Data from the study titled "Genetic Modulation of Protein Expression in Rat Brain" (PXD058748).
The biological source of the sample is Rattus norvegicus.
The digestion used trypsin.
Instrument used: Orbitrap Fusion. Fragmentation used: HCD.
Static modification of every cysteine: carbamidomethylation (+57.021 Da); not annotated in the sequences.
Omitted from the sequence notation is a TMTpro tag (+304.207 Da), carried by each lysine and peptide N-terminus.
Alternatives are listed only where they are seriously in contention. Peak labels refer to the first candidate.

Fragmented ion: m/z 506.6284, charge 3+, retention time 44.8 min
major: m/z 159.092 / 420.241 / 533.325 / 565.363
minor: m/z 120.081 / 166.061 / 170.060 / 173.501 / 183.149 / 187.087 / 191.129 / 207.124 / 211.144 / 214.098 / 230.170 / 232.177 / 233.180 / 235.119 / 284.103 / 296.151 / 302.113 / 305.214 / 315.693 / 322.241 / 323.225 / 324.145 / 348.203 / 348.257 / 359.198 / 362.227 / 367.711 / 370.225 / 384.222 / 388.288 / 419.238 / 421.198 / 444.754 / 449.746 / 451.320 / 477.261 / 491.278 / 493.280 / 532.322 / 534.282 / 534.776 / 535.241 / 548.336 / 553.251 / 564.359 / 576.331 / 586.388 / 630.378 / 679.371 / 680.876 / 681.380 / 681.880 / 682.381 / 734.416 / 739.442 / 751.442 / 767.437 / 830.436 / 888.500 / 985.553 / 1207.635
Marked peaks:
y1 451.320
y2 565.363
y3 751.442
y4 888.500
y4^2+ 444.754
y5 985.553
y5^2+ 493.280
b1 420.241
b2 533.325
b3 630.378
b4 767.437
b4^2+ 384.222
b5^2+ 477.261
b6^2+ 534.282
y2-NH3 548.336
y3-NH3 734.416
y3-NH3^2+ 367.711
a4 739.442
int. LP-CO 183.149
int. PH-CO 207.124
int. LP 211.144
int. PH 235.119
int. HW-CO 296.151
int. HW 324.145
int. LPH 348.203
int. PHW 421.198
int. PHWN 535.241
imm(W) 159.092
cleaved tag 305.214
Top candidate: DLPHWNK
Estimated confidence: 0.99
Precursor error: -0.9 ppm
Intensity explained: 82%
Cleavages seen: 6 of 6
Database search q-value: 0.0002
Order taken from the database: none